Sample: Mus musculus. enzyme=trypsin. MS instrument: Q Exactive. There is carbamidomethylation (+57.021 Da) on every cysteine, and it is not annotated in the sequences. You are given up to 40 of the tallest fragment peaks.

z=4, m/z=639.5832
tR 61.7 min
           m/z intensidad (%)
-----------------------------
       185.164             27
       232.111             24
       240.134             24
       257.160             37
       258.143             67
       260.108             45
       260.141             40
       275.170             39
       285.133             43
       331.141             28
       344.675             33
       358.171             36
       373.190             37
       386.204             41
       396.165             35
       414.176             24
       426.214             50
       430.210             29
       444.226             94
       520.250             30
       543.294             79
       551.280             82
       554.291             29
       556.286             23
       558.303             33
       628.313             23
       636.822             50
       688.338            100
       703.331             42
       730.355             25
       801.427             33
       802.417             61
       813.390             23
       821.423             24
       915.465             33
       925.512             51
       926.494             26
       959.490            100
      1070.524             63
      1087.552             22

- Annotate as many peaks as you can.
  275.170 (y2 +QK); 551.280 (y4 +FE); 688.338 (y5 +H); 344.675 (y5^2+); 801.427 (y6 +I); 959.490 (y8 +GT); 1087.552 (y9 +Q); 373.190 (b3 +[+42.0106]-AMK); 444.226 (b4 +A); 543.294 (b5 +V); 703.331 (b6 +C); 915.465 (b8 +VL); 636.822 (b12^2+); 257.160 (y2-18); 258.143 (y2-17); 386.204 (y3-18); 1070.524 (y9-17); 426.214 (b4-18); 628.313 (b12-17^2+); 232.111 (int(VC-28)); 260.108 (int(VC)); 260.141 (int(MK)); 285.133 (int(HF)); 331.141 (int(AVC)); 358.171 (int(KGDG)); 396.165 (int(HFE-18)); 414.176 (int(HFE)); 430.210 (int(AVCV))

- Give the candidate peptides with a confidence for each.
  [+42.0106]-AMKAVCVLKGDGPVQGTIHFEQK, 99%

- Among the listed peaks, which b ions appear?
  b3, b4, b5, b6, b8 and b12.

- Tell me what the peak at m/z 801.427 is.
  Ion y6 is the peak at m/z 801.427: the last 6 residues (IHFEQK), charge 1+.